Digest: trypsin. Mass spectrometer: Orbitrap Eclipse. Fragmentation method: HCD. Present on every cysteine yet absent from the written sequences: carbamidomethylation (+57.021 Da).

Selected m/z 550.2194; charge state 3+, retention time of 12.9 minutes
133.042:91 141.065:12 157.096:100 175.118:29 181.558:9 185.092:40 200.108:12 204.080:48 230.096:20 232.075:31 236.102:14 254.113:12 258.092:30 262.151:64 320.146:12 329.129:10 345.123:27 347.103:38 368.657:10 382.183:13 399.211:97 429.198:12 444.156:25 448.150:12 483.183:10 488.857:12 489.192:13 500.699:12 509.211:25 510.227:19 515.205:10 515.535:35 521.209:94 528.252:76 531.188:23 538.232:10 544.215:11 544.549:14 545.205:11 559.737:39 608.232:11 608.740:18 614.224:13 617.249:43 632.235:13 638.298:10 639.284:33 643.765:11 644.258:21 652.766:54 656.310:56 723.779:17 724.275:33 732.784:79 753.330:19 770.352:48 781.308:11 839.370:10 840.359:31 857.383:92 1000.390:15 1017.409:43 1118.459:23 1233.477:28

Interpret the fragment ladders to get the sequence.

The precursor ion at m/z 550.2194 carries charge 3+, so its neutral mass is 1647.636 Da.

y ladder from the C-terminus, baseline water + proton = 19.018:
y1 175.118: +156.100 = R
y2 262.151: +87.033 = S
y3 399.211: +137.060 = H
y4 528.252: +129.041 = E
y5 656.310: +128.058 = Q
y6 770.352: +114.042 = N
y7 857.383: +87.031 = S
y8 1017.409: +160.026 = C(+57.02)
y9 1118.459: +101.050 = T
y10 1233.477: +115.018 = D
Remaining mass between the last y ion and MH+: 415.17 = a gap of unknown composition

In the b series, reading runs from the N-terminus and begins at a proton (1.007):
b2 185.092: +184.085 = a gap that could be P + S
b3 345.123: +160.031 = C(+57.02)
b ion 531.188: +186.065 = a gap that could be W, or A + D, or E + G
b ion 632.235: +101.047 = T

b 345.123 plus y 1233.477 differs from the neutral mass plus two protons by 71.05 = A

The steps fix <gap 184.085>CADTCSNQEHSR, where a mass stands for residues that they leave open.

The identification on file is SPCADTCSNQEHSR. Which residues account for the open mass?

SP weighs 184.085, for the gap of 184.085.
The peptide's calculated mass is 1647.637 Da.

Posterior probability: 99%
Annotation: a(2) (157.096) | y(3) (399.211) | y(13)+++ (521.209) | y(7) (857.383) | imm C(cam) (133.042) | y(12)++ (732.784) | y(4) (528.252) | y(2) (262.151) | y(5) (656.310) | y(11)++ (652.766) | int(CA-CO) (204.080) | y(6) (770.352) | y(10)++ (617.249) | y(8) (1017.409) | b(2) (185.092) | y(9)++ (559.737) | int(CAD) (347.103) | y(5)-NH3 (639.284) | y(12)-NH3++ (724.275) | int(CA) (232.075) | y(7)-NH3 (840.359) | int(PC) (258.092) | y(1) (175.118) | y(10) (1233.477) | b(3) (345.123) | int(PCAD) (444.156) | y(8)++ (509.211) | y(9) (1118.459) | b(5) (531.188) | y(11)-NH3++ (644.258) | int(PC-CO) (230.096) | y(6)-NH3 (753.330) | y(10)-NH3++ (608.740) | y(12)-H2O++ (723.779) | y(8)-NH3 (1000.390) | p-NH3+++ (544.549) | b(6) (632.235) | y(12)+++ M+1 (489.192) | y(3)-NH3 (382.183) | b(6)-H2O (614.224) | y(5)-NH3++ (320.146) | y(12)+++ (488.857) | int(CADT) (448.150) | y(7)++ (429.198) | y(8)-NH3++ (500.699) | y(3)++ (200.108) | y(13)++ (781.308) | y(11)-H2O++ (643.765) | p-H2O+++ (544.215) | int(PCADT) (545.205) | y(5)-H2O (638.298) | int(PCA) (329.129) | y(7)-H2O (839.370)